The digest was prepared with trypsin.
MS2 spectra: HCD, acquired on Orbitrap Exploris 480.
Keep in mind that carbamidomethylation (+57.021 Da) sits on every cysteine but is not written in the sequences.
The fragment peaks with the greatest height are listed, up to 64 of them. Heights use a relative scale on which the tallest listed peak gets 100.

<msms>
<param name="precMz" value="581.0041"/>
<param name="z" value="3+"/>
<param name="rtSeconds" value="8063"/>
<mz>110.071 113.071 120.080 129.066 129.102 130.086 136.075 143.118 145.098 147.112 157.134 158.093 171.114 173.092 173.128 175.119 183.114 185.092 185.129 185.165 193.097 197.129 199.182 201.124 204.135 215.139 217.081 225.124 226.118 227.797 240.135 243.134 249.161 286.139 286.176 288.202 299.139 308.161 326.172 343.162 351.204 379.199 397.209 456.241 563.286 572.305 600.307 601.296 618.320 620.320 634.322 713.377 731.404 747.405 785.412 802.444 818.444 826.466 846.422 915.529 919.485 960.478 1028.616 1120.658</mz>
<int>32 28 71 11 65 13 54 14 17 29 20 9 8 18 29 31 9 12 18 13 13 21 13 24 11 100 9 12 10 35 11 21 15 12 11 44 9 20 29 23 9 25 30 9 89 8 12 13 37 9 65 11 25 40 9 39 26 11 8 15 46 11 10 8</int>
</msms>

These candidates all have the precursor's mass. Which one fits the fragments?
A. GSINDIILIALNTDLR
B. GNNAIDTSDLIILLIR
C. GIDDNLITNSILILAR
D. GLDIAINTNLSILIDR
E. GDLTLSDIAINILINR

It's A: GSINDIILIALNTDLR. The number of matched b and y ions is 10 for A, 2 for B, 3 for C, 3 for D and 2 for E.

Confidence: 90%
Peak identities: y2 = 288.202, y7 = 802.444, y5 = 618.320, y1 = 175.119, y6 = 731.404, y8 = 915.529, y5-NH3 = 601.296, b6 = 600.307, b7 = 713.377, b8 = 826.466, b3-H2O = 240.135, y9 = 1028.616, y1-NH3 = 158.093, y7-NH3 = 785.412, a6 = 572.305
Looks chimeric with: EITALAPSTMK (2+, m/z 581.31): y1 = 147.112, b2 = 243.134, y3 = 379.199, y5 = 563.286, y6 = 634.322, y7 = 747.405, y8 = 818.444